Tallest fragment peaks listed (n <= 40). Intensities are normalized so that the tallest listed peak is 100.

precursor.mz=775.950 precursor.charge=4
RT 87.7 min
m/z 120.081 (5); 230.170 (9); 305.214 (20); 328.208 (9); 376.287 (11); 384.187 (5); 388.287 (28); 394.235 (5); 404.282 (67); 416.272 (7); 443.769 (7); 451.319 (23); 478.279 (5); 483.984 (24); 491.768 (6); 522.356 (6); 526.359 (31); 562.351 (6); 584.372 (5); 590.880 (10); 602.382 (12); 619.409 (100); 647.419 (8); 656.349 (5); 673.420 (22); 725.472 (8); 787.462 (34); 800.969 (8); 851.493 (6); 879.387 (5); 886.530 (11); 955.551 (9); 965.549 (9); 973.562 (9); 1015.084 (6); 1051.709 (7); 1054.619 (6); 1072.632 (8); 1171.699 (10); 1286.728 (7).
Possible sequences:
1. (tmtpro)-VPTANVSVVDLTC(triox)RLEK(tmtpro)PAK(tmtpro)	90%
Modifications: a TMTpro tag on the N-terminus, trioxidation on C13, a TMTpro tag on K17 and a TMTpro tag on K20; Explained intensity: 84%; Backbone bonds with an ion: 18 of 19; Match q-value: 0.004; Observed mass: 3099.771 Da; Residues whose order the peaks leave open: P2-T3
Annotated peaks:
y3	619.409
b1	404.282
b5	787.462
y4^2	526.359
y7^3	483.984
y1	451.319
b4	673.420
cleaved tag	305.214
b3	602.382
a1	376.287
b6	886.530
y5^2	590.880
b9	1171.699
b7	973.562
y11^2	965.549
b7-H2O	955.551
y8^2	800.969
b8	1072.632
y6^2	647.419
y7^2	725.472
b10	1286.728
y4	1051.709
y2	522.356
internal-EK(tmtpro)	562.351
b8-H2O	1054.619
y9^2	851.493
y12^2	1015.084
b3-H2O	584.372
internal-PTAN	384.187

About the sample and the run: The sample derives from Homo sapiens. Proteins were subjected to digestion with trypsin. The instrument in this experiment was Orbitrap Exploris 480; ions were fragmented by HCD.